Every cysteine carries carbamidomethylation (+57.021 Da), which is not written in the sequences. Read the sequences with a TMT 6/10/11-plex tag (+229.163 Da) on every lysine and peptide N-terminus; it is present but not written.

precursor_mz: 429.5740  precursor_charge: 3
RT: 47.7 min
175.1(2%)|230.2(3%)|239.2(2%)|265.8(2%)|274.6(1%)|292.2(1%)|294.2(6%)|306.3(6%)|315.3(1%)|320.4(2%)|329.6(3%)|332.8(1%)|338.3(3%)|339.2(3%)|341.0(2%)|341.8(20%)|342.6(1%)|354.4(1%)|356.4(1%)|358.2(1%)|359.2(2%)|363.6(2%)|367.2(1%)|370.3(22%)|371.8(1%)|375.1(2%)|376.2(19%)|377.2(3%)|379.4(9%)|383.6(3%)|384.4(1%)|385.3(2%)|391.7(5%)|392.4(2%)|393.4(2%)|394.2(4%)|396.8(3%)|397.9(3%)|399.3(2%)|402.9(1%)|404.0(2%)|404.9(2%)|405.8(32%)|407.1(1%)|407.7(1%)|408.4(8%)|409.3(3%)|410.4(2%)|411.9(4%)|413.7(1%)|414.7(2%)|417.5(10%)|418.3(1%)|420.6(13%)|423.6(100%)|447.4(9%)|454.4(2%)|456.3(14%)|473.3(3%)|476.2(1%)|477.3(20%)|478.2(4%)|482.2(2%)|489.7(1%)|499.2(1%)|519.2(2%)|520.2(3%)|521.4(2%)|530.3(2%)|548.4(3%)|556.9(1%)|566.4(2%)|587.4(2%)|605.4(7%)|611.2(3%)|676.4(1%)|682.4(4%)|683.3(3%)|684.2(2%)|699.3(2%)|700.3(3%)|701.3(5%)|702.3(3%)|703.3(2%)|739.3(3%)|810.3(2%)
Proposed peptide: HDEAGATK
Assignment confidence: 0.99
Other candidates: none
PTMs: only the fixed ones
Calculated mass: 1285.7032 Da
Matched intensity: 61%
Bond coverage: 6 of 7
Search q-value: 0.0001
Protein's organism: Rattus norvegicus
Order taken from the database: H1-D2
Assigned peaks: y1 +K (376.2), y2 +T (477.3), y3 +A (548.4), y4 +G (605.4), b2 +HD (482.2), b3 +E (611.2), b4 +A (682.4), b4++ (341.8), b5 +G (739.3), b5++ (370.3), b6 +A (810.3), b6++ (405.8), b7++ +T (456.3), y4-H2O (587.4), b7-H2O++ (447.4), p-H2O+++ (423.6), y1 M+1 (377.2), y2 M+1 (478.2)

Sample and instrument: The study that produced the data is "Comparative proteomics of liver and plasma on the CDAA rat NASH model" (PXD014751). The sample comes from Rattus norvegicus. Sample conditions: strain: Han Wistar (RjHan:WI); time: 12 weeks on diet; diet: CDAA and CSAA animals mixed in one TMT plex. Digestion enzyme: trypsin. Instrument: Orbitrap Fusion Lumos; fragmentation: CID. Low-resolution MS/MS; allow 0.5 m/z on fragment masses.